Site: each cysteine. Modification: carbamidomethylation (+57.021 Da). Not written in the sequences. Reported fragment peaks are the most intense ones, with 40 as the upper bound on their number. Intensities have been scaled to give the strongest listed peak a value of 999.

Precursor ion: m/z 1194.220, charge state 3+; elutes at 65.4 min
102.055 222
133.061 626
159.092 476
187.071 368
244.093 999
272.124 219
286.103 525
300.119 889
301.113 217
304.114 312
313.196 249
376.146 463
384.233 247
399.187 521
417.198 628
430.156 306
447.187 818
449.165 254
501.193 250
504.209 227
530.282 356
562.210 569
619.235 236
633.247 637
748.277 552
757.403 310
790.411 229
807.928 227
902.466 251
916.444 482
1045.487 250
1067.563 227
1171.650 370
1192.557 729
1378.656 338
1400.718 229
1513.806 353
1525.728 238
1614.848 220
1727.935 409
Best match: DSTLIMQLLRDNLTLWTSDTQGDEAEAGEGGEN at M+1, probability 90%
Molecular formula: C148H235N41O60S
Calculated monoisotopic mass: 3578.6319 Da
Intensity explained: 61%
Bonds covered: 13 of 32
From protein: 14-3-3 protein zeta/delta (YWHAZ, P63104)
Protein positions: 213-245
Residues the ladder does not order: D1-T3, M6-L8, L9-R10, D11-N12, W16-E26, G28-E29, G30-E32
Peak assignments:
m/z 102.055: imm E
m/z 133.061: y1
m/z 159.092: imm W
m/z 187.071: internal GE
m/z 244.093: y2-18
m/z 272.124: internal AEA
m/z 286.103: b3-18
m/z 301.113: y3-18
m/z 304.114: b3
m/z 376.146: y4
m/z 399.187: b4-18
m/z 417.198: b4
m/z 430.156: internal QGDE
m/z 530.282: b5
m/z 562.210: y6
m/z 633.247: y7
m/z 757.403: b13^2+
m/z 807.928: b14^2+
m/z 902.466: b8
m/z 1171.650: b10
m/z 1400.718: b12
m/z 1513.806: b13
m/z 1614.848: b14
m/z 1727.935: b15

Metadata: The analysed material came from Homo sapiens. Sample details: strain: HEK293; material: cells; extract: total proteome; method: SILAC labelling; fraction: 03. Frag. method: HCD.